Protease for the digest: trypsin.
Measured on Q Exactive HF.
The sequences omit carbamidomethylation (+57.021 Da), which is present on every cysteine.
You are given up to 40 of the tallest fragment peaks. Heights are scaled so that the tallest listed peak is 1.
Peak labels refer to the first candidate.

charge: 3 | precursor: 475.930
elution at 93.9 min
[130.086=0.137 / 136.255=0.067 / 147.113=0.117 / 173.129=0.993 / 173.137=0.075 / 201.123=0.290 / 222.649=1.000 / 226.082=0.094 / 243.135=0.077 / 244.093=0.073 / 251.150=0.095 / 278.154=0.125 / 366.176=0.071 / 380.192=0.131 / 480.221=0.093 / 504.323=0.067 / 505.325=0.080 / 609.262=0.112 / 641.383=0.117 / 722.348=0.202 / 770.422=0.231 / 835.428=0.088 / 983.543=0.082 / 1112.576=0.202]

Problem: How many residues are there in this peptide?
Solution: Its length is 12 residues.

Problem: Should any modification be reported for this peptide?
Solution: No modification to report.

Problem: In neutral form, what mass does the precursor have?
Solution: Computed: 1424.768 Da. Method: (m/z − 1.00728) × 3.

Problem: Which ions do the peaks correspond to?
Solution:
147.113	y1
278.154	y2
504.323	y4
641.383	y5
770.422	y6
983.543	y8
1112.576	y9
201.123	b2
130.086	y1-NH3
173.129	a2
226.082	internal EN-H2O
243.135	internal IE
244.093	internal EN
251.150	internal HL
366.176	internal VEH
380.192	internal EHL
480.221	internal NVEH

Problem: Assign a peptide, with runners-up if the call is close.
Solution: LSIENVEHLLMK
Est. probability: 99%